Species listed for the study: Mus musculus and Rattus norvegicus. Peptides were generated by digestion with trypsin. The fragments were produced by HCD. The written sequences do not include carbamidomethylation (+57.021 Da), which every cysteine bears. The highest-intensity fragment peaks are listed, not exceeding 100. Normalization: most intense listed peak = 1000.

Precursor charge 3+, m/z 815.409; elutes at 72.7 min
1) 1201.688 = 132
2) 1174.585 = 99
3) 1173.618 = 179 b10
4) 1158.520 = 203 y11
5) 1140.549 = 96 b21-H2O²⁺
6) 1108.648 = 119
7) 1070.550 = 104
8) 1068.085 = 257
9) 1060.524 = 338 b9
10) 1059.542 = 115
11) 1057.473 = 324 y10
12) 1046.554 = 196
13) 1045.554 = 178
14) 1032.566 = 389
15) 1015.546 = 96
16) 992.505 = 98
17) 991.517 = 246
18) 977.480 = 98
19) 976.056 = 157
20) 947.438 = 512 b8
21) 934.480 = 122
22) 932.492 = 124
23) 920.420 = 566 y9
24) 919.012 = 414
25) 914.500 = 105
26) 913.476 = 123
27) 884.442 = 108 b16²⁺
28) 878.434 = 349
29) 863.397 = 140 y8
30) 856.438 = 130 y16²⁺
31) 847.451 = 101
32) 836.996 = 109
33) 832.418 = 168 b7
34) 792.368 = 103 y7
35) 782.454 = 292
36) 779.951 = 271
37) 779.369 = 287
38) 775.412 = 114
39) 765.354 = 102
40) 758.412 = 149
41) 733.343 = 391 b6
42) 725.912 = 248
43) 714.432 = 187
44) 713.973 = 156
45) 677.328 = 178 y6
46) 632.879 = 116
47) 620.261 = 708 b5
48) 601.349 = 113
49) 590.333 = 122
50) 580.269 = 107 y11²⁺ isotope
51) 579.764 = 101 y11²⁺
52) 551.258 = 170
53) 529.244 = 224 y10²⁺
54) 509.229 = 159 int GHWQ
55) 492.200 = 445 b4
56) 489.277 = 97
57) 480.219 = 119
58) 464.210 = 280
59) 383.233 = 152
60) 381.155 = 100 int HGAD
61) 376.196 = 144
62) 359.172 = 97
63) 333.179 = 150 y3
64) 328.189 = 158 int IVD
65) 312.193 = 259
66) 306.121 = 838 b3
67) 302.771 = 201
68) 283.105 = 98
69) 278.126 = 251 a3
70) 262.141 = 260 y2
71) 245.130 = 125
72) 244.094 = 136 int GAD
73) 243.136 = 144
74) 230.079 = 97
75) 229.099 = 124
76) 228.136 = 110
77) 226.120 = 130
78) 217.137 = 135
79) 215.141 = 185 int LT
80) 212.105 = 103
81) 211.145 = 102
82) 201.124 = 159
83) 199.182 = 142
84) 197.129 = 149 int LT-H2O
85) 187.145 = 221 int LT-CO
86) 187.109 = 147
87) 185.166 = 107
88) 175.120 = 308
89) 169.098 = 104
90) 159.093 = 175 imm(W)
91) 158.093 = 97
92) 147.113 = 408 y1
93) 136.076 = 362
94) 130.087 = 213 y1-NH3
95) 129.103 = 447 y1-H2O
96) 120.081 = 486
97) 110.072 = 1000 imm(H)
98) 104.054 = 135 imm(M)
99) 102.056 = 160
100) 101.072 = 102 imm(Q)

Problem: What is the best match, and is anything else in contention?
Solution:
1) (pyro)-QGHWQIVDLLLTHGADVNMADK, 99%

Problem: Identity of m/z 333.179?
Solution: The annotation at m/z 333.179 is y3, which stands for the last 3 residues (ADK), charge 1+.

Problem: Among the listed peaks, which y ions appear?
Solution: y1, y2, y3, y6, y7, y8, y9, y10, y11 and y16.

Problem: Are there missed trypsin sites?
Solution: It has none.